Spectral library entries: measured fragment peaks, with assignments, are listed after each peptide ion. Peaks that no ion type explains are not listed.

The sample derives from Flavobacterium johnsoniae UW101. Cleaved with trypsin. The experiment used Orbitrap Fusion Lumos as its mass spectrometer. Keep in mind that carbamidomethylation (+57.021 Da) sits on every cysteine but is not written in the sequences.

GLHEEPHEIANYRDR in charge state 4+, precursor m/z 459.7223
175.118 33 y1
207.123 10 int. PH-CO
235.118 25 int. PH
239.113 11 int. HE-CO
249.097 9 int. HE-H2O
267.107 36 int. HE
290.144 7 y2
290.160 16 b3-H2O
308.170 18 b3
364.159 5 int. EPH
378.139 31 int. HEE-H2O
380.190 5 int. LHE
391.861 45 y9 3+
396.149 18 int. HEE
397.697 16 y6 2+
417.196 38 y13 4+
417.447 37 y13 4+ isotope
424.212 44 y10 3+
429.218 5 y3-NH3
437.211 15 b4
454.238 57 y7 2+
465.207 5 b8 2+
493.201 8 int. HEEP
509.753 18 y8-H2O 2+
518.759 100 y8 2+
555.925 21 y13 3+
566.253 16 b5
578.776 11 y9-NH3 2+
587.288 49 y9 2+
592.279 11 y4-NH3
627.303 7 y10-NH3 2+
635.813 53 y10 2+
663.310 5 b6
691.329 10 y11-H2O 2+
700.334 12 y11 2+
706.322 9 y5-NH3
755.848 7 y12-H2O 2+
764.854 19 y12 2+
777.359 22 y6-NH3
794.383 6 y6
890.440 8 y7-NH3
1019.482 8 y8-NH3
Est. probability: 99%

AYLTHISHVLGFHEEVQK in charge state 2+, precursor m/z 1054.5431
207.112 60 a2
223.154 27 int. HI-CO
228.133 21 int. VQ
235.107 76 b2
239.113 50 int. TH
251.149 20 int. HI
257.159 35 y2-H2O
258.144 47 y2-NH3
267.107 22 int. HE
275.170 21 y2
352.197 44 int. LTH
374.238 25 y3
396.150 26 int. HEE
431.228 22 b4-H2O
449.239 22 b4
495.217 26 int. HEEV
503.280 45 y4
558.300 75 a5
568.285 61 b5-H2O
586.295 100 b5
632.323 18 y5
671.383 28 a6
699.379 86 b6
769.381 66 y6
786.411 35 b7
803.408 38 b14 2+
867.928 43 b15 2+
868.429 52 b15 2+ isotope
895.479 21 a8
905.458 36 b8-H2O
917.457 20 b16 2+
923.467 41 b8
973.466 55 y8
994.543 29 a9
1022.536 67 b9
1086.552 57 y9
1185.621 30 y10
1192.639 29 b11
1311.716 22 a12
1322.679 31 y11
1339.705 51 b12
1409.709 83 y12
1522.799 29 y13
1523.799 37 y13 isotope
Est. probability: 99%

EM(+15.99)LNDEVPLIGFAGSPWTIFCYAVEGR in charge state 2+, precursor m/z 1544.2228
183.148 18 int. PL-CO
211.143 34 int. PL
228.133 13 int. LN
230.077 14 int. ND
232.139 47 y2
259.073 64 b2-H2O
261.125 12 int. M(+15.99)L
277.084 42 b2
324.227 17 int. PLI
326.170 10 b3-CH4SO
343.161 23 int. LND
359.118 27 int. NDE
361.182 33 y3
372.157 31 b3-H2O
390.167 15 b3
460.250 26 y4
472.203 20 int. LNDE
486.201 27 b4-H2O
487.184 10 b4-NH3
531.287 33 y5
601.227 65 b5-H2O
619.236 29 b5
694.347 21 y6
730.268 28 b6-H2O
748.284 17 b6
783.349 34 b7-CH4SO
819.347 17 a7
829.336 10 b7-H2O
830.321 22 b7-NH3
847.347 16 b7
854.378 34 y7
1001.445 82 y8
1114.525 30 y9
1215.576 29 y10
1498.706 97 y12
1499.708 100 y12 isotope
1585.730 16 y13
1586.731 20 y13 isotope
1642.761 40 y14
1643.760 47 y14 isotope
1713.796 28 y15
1860.852 11 y16
1861.869 20 y16 isotope
1917.879 61 y17
1918.881 89 y17 isotope
Est. probability: 99%

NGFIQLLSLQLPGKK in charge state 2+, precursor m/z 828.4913
147.112 5 y1
172.071 25 b2
186.122 10 int. GK
201.122 7 int. LS
214.154 9 int. IQ-CO
242.149 21 int. IQ
275.206 7 y2
283.175 30 int. PGK
301.129 6 b3-H2O
302.112 9 b3-NH3
319.139 80 b3
329.180 6 int. SLQ
332.229 7 y3
355.232 8 int. IQL
389.218 6 int. FIQ
429.280 100 y4
432.223 8 b4
442.264 10 int. QLLS
542.365 20 y5
543.250 7 b5-NH3
560.281 6 b5
653.397 7 y6-NH3
656.338 7 b6-NH3
783.506 6 y7
870.538 21 y8
983.618 27 y9
1096.703 19 y10
1207.739 6 y11-NH3
1224.757 13 y11
Est. probability: 99%

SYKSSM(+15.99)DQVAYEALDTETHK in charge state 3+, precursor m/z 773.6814
207.112 37 int. AY-CO
223.107 64 a2
235.107 28 int. AY
239.113 34 int. TH
244.092 17 int. DQ
251.102 15 b2
265.117 27 int. YE-CO
266.160 35 y2-H2O
284.171 65 y2
293.112 37 int. YE
364.148 28 int. AYE
367.207 13 y3-H2O
385.218 48 y3
391.127 11 int. M(+15.99)DQ
408.164 14 b7 2+
469.202 10 int. TETH
472.193 18 b8 2+
478.160 8 int. SM(+15.99)DQ
496.249 13 y4-H2O
514.258 21 y4
521.727 9 b9 2+
597.296 11 y5-H2O
615.307 63 y5
700.294 15 b6
712.323 21 y6-H2O
730.333 83 y6
786.357 9 b14-H2O 2+
815.319 25 b7
843.417 65 y7
879.381 17 b8-CH4SO
896.441 12 y8-H2O
914.453 100 y8
925.366 10 b8-H2O
943.377 48 b8
1025.483 30 y9-H2O
1042.444 25 b9
1043.492 70 y9
1049.482 16 b10-CH4SO
1095.475 9 b10-H2O
1113.480 37 b10
1206.557 58 y10
1259.578 11 y11-H2O
1277.593 46 y11
Est. probability: 99%

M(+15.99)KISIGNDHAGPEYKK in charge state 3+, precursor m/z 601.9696
147.112 50 y1
173.127 20 int. IS-CO
201.122 12 int. IS
212.138 61 b2-CH4SO
258.143 12 int. SIG
259.109 13 b2-NH3
275.206 24 y2
276.136 69 b2
292.164 27 int. YK
325.222 19 b3-CH4SO
389.220 60 b3
438.269 27 y3
447.185 10 int. GPEY
465.243 22 y8 2+
506.745 13 b9 2+
580.638 26 parent-CH4SO 3+
589.335 10 b5
608.288 44 y11 2+
664.363 12 y5
664.830 23 y12 2+
683.823 13 b13 2+
699.342 11 y13-H2O 2+
699.836 15 y13-NH3 2+
708.346 100 y13 2+
721.384 58 y6
755.884 9 y14-H2O 2+
756.381 13 y14-NH3 2+
756.880 13 y14-NH3 2+ isotope
764.887 79 y14 2+
792.420 56 y7
828.931 10 y15 2+
875.424 21 b8
929.476 26 y8
1215.567 26 y11
Est. probability: 99%